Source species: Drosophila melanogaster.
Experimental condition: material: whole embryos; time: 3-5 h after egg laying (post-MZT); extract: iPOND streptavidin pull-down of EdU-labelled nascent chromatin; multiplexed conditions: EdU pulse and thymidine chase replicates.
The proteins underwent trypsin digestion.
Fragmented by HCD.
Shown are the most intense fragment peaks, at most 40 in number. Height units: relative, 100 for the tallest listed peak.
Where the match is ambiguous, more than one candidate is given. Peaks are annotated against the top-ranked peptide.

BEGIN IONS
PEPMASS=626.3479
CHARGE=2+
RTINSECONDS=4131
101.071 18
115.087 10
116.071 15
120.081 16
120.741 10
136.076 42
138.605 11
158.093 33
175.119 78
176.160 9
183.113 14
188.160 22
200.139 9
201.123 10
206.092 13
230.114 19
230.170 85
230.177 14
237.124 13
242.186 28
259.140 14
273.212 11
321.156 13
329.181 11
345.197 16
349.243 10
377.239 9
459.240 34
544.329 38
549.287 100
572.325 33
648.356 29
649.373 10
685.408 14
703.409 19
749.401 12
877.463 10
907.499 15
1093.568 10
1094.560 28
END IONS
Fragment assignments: 101.071 (immonium Q); 120.081 (immonium F); 158.093 (y1-NH3); 175.119 (y1); 230.170 (tag ion); 259.140 (y2-NH3); 329.181 (internal-VTQ); 349.243 (a1); 377.239 (b1); 549.287 (b3); 648.356 (b4); 703.409 (y6); 749.401 (b5); 877.463 (b6)
Possible sequences:
1. [+229.1629]-FGDVTQVTR: 0.99
PTMs: a TMT 6/10/11-plex tag on the N-terminus
Intensity explained: 49%
Cleavages seen: 6 of 8
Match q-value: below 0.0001
From protein: LD47550p (Dmel\CG1671, Q7JQT9)
Observed mass: 1250.681 Da
Residues whose order the peaks leave open: G2-D3, V7-T8